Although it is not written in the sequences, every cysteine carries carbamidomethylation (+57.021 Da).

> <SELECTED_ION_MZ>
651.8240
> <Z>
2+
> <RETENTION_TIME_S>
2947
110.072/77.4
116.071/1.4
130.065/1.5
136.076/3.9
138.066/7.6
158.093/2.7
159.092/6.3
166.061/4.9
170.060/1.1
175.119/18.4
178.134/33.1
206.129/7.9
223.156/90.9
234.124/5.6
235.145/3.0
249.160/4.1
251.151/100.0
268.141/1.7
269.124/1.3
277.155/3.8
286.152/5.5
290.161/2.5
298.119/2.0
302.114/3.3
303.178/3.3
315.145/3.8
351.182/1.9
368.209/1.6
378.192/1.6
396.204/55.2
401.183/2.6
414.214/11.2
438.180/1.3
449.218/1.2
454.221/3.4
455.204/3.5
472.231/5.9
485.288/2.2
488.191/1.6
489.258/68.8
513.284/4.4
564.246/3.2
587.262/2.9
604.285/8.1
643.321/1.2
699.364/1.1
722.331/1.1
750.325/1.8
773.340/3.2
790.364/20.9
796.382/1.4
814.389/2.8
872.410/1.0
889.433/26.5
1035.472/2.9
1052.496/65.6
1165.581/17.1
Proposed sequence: HLYVWDWQR
Confidence: 99%
Formula: C63H83N17O14
Calculated monoisotopic mass: 1301.6305 Da
Precursor error: +2.2 ppm
Share of listed intensity explained: 87%
Source protein: Methanethiol oxidase (SELENBP1, Q13228)
Residues: 227-235
Taxon: Homo sapiens
Ion assignments:
  110.072 Imm-H
  136.076 Imm-Y
  158.093 y1-NH3
  159.092 Imm-W
  175.119 y1
  223.156 a2
  249.160 int LY-CO
  251.151 b2
  277.155 int LY
  286.152 y2-NH3
  302.114 int WD
  303.178 y2
  315.145 int WQ
  396.204 b3-H2O
  401.183 int VWD
  414.214 b3
  449.218 int YVW
  472.231 y3-NH3
  485.288 a4
  488.191 int WDW
  489.258 y3
  513.284 b4
  564.246 int YVWD
  587.262 y4-NH3
  604.285 y4
  699.364 b5
  773.340 y5-NH3
  790.364 y5
  796.382 b6-H2O
  814.389 b6
  872.410 y6-NH3
  889.433 y6
  1035.472 y7-NH3
  1052.496 y7
  1165.581 y8

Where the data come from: In terms of species, the sample is from Homo sapiens. Fragmented by HCD.